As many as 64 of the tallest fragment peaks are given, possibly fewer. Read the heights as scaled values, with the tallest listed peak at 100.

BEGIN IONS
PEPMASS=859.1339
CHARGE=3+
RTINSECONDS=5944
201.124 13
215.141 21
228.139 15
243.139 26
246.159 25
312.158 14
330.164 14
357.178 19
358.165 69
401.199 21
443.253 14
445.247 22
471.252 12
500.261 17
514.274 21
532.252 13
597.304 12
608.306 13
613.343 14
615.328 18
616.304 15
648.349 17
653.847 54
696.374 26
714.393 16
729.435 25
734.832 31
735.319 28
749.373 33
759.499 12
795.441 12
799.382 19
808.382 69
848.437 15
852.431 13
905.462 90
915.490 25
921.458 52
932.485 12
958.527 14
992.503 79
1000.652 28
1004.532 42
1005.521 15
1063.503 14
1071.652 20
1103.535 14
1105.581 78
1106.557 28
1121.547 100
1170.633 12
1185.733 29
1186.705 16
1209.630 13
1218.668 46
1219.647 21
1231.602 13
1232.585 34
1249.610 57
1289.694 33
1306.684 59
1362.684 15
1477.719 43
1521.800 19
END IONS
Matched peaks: 228.139 is b2 | 357.178 is b3 | 358.165 is b6 2+ | 532.252 is b9 2+ | 759.499 is y7 | 808.382 is b15-NH3 2+ | 1000.652 is y10 | 1063.503 is b9 | 1185.733 is y12
Possible identities:
1) LNEDDKPHNPMVNAGAIVVTSLIK (prob. 45%)
2) none of these (prob. 55%)

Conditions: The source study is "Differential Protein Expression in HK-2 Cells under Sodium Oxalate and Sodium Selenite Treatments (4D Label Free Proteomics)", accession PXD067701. The biological material was derived from Homo sapiens. The sample: strain: HK-2; material: cells. Peptides were produced with trypsin as the protease. Instrument: Q Exactive (fragmentation by HCD).